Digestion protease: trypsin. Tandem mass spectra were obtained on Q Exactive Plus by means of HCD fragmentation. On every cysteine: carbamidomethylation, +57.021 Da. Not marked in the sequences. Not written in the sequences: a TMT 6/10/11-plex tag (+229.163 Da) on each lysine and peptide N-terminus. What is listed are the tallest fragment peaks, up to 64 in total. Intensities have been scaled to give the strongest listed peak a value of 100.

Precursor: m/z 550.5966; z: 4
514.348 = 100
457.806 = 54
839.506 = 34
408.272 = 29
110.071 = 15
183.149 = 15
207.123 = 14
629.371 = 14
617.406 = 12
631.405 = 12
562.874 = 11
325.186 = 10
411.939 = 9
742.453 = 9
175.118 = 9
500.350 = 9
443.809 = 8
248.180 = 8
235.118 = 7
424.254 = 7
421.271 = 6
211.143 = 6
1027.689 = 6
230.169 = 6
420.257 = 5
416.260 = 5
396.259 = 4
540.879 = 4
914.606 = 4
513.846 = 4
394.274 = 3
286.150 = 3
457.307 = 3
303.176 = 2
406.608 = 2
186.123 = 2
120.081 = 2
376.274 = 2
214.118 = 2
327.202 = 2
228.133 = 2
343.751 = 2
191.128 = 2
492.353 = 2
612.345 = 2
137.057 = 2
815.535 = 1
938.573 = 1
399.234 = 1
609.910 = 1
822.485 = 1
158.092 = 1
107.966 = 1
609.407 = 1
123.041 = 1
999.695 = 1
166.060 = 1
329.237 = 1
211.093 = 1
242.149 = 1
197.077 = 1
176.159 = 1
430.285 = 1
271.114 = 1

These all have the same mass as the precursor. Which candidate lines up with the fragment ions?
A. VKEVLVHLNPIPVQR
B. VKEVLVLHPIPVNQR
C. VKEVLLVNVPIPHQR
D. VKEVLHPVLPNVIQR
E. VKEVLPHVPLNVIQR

E fits best.

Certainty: confident
Assignments:
mz,ion
110.071,immonium H
158.092,y1-17
175.118,y1
183.149,int LP-28
186.123,int NV-28
207.123,int PH-28
211.143,int LP
214.118,int NV
228.133,int LN
230.169,whole tag
235.118,int PH
242.149,int IQ
286.150,y2-17
303.176,y2
325.186,int PLN
327.202,int LNV
329.237,b1
343.751,b2^2
399.234,y3-17
408.272,b3^2
416.260,y3
420.257,y7^2
421.271,b7^3
424.254,int VPLN
457.806,b4^2
514.348,b5^2
562.874,b6^2
612.345,y5-17
629.371,y5
631.405,b7^2
742.453,y6
815.535,b3
822.485,y7-17
839.506,y7
914.606,b4
938.573,y8
999.695,a5
1027.689,b5